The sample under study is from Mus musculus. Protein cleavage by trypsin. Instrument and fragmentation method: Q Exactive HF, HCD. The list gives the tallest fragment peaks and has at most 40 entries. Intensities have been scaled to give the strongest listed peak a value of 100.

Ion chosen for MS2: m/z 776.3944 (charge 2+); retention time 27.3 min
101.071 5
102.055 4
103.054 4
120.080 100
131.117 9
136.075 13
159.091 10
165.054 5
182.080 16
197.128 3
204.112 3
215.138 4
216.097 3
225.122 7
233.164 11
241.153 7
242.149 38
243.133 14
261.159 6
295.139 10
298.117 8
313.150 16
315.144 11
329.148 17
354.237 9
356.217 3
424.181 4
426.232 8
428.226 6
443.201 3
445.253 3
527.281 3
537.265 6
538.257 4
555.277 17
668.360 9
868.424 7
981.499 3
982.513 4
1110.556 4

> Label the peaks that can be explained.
[(182.08, "y1 +Y"), (329.15, "y2 +F"), (242.15, "b2 +LQ"), (428.23, "b3 +W"), (868.42, "b7"), (1110.56, "b9 +LE"), (225.12, "b2-NH3"), (215.14, "internal LE-CO"), (216.10, "internal SQ"), (233.16, "internal LF-CO"), (243.13, "internal LE"), (261.16, "internal LF"), (295.14, "internal QPS-H2O"), (313.15, "internal QPS"), (315.14, "internal QW"), (356.22, "internal LEL"), (426.23, "internal PSQL"), (443.20, "internal QWQ"), (555.28, "internal PSQLE"), (668.36, "internal PSQLEL"), (101.07, "imm Q"), (102.06, "imm E"), (120.08, "imm F"), (136.08, "imm Y"), (159.09, "imm W")]

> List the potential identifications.
  LQWQPSQLELFY	0.99

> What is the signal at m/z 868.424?
Ion: b7. m/z: 868.424. Corresponds to the first 7 residues (LQWQPSQ), charge 1+.

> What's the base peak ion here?
The ion observed at m/z 120.080 is imm F. It represents the immonium ion of phenylalanine.

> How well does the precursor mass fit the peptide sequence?
From the calculated m/z, 776.3957, an error of -1.7 ppm follows.

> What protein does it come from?
NACHT, LRR and PYD domains-containing protein 3 (Nlrp3, Q8R4B8), residues 619 to 630.